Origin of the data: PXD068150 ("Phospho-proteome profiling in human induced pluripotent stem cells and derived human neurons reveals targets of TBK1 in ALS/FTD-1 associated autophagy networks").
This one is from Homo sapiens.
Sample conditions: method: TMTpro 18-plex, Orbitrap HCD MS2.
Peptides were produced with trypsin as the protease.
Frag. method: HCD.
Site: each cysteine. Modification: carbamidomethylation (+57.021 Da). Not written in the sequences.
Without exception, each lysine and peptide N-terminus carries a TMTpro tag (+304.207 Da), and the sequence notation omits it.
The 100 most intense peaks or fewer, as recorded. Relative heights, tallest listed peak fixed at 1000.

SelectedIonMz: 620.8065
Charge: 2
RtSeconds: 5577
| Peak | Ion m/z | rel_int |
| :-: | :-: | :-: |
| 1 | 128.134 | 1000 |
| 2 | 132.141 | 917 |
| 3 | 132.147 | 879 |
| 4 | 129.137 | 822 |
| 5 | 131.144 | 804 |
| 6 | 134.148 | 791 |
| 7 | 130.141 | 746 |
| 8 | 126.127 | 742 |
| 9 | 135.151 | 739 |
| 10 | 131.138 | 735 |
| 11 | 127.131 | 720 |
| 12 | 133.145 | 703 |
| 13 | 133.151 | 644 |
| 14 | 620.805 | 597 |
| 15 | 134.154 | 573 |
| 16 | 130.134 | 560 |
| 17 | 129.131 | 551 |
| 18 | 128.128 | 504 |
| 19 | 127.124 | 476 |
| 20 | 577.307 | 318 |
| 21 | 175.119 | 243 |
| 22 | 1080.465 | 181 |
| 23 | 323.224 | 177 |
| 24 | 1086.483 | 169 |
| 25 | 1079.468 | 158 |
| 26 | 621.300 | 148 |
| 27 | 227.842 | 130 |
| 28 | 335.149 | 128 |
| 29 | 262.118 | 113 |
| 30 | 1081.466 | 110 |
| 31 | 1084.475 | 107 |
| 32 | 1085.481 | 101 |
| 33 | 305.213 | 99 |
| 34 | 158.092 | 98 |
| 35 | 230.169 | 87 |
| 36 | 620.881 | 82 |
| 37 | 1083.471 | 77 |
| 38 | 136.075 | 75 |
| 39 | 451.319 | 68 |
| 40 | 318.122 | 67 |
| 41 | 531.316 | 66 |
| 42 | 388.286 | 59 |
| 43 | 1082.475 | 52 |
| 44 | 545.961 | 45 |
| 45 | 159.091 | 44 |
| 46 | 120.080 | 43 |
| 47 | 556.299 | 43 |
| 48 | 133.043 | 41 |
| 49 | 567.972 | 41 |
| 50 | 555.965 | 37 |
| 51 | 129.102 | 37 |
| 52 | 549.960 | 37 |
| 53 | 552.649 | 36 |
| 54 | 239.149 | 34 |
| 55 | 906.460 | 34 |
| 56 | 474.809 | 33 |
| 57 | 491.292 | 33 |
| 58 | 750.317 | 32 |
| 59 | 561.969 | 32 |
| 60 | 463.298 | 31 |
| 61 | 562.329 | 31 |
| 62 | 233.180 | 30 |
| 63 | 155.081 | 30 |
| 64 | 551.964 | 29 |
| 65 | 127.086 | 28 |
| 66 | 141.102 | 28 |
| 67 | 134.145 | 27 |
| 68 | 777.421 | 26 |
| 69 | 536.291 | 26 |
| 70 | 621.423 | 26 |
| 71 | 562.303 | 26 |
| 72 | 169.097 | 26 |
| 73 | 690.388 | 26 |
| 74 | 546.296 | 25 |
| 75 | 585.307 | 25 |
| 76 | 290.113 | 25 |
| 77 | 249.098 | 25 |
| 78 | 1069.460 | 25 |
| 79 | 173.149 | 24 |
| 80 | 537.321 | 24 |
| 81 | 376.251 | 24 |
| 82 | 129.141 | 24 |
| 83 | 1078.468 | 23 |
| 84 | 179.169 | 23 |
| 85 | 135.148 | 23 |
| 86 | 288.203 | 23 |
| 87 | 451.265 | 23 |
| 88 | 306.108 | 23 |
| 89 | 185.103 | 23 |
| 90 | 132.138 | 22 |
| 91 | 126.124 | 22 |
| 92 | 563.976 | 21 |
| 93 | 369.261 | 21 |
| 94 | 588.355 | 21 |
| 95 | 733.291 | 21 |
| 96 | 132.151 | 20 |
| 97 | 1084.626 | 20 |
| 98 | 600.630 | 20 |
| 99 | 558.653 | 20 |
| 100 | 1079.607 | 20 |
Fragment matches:
reporter: 126.12
reporter: 126.13
reporter: 127.12
reporter: 127.13
reporter: 128.13
reporter: 128.13
reporter: 129.13
reporter: 129.14
reporter: 129.14
reporter: 130.13
reporter: 130.14
reporter: 131.14
reporter: 131.14
reporter: 132.14
reporter: 132.14
reporter: 132.15
reporter: 132.15
C(cam) immonium: 133.04
reporter: 133.15
reporter: 133.15
reporter: 134.15
reporter: 134.15
reporter: 134.15
reporter: 135.15
reporter: 135.15
y1-NH3: 158.09
W immonium: 159.09
y1: 175.12
cleaved tag: 305.21
y2-NH3: 318.12
y2: 335.15
a1: 463.30
b1: 491.29
b2: 562.33
precursor++: 620.81
b3: 690.39
y6-NH3: 733.29
y6: 750.32
b4: 777.42
b5: 906.46
Proposed peptides:
* WAQSECR [0.99]
Mods: only the fixed ones
Theoretical neutral mass: 1239.5991 Da
Precursor error: -0.5 ppm
Matched intensity: 81%
Bonds covered: 6 of 6
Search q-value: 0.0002
Source protein: Conserved oligomeric Golgi complex subunit 6 (COG6, Q9Y2V7)
Taxon: Homo sapiens
Measured neutral mass: 1239.598 Da